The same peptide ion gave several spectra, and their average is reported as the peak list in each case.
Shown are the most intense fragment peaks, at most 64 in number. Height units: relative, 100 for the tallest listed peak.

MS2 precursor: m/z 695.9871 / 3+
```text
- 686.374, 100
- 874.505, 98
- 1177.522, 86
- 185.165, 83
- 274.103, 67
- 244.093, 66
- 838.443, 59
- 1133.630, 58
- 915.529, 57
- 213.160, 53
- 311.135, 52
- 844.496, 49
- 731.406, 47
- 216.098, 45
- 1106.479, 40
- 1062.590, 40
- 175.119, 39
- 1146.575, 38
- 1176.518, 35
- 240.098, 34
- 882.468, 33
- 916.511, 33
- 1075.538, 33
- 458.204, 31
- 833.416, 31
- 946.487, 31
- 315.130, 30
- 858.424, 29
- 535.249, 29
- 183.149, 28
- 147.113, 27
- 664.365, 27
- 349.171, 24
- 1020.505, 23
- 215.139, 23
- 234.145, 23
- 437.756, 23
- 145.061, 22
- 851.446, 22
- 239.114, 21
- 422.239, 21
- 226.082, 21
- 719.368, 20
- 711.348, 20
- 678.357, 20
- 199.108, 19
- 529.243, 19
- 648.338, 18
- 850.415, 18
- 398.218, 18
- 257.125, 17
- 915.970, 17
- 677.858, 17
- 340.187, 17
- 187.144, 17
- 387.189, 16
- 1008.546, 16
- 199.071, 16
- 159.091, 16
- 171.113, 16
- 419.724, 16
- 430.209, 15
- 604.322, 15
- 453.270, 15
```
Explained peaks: 874.505 = y7, 274.103 = b3, 147.113 = y1, 664.365 = y5, 437.756 = y7^2, 145.061 = b2, 422.239 = y3, 719.368 = y12^2, 387.189 = b4
Best hit: SGEIDM[+15.9949]TNNSM[+15.9949]PIELFQK, 90%
Modified residues: oxidation on M6 and oxidation on M11 | Formula: C87H140N22O33S2 | From protein: Periplasmic oligopeptide-binding protein OppA (oppA, P23843) | Protein positions: 264-281 | Species: Escherichia coli

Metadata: The sample is from Escherichia coli. Ion dissociation was performed by HCD.